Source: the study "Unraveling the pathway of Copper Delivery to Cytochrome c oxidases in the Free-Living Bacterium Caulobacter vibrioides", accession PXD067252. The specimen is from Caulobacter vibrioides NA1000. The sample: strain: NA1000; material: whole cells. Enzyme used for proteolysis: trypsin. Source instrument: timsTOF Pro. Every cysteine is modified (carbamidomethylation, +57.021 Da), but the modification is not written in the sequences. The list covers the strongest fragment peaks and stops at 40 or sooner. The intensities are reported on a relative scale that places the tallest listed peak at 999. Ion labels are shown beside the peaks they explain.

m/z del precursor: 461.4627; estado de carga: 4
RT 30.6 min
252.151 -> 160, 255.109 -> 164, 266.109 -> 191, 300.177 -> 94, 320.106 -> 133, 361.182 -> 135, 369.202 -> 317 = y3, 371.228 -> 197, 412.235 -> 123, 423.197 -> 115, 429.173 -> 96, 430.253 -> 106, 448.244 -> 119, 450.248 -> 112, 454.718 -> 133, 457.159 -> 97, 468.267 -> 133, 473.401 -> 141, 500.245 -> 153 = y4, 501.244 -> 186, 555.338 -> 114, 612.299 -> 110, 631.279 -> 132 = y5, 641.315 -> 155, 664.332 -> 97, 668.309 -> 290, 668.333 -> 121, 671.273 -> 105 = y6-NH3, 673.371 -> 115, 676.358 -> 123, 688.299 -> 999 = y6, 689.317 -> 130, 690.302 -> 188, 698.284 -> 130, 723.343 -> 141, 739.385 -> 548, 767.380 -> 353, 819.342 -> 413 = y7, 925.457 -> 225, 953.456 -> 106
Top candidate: AWDRPAGGGGVMGMMHGR [0.90]
Formula: C76H119N27O21S3; Monoisotopic mass: 1841.8236 Da; Mass error: -1.0 ppm; Cleavages seen: 5 of 17; Species: Caulobacter vibrioides; Observed mass: 1841.822 Da; Order not fixed by the main ion series: A1-V11, H16-R18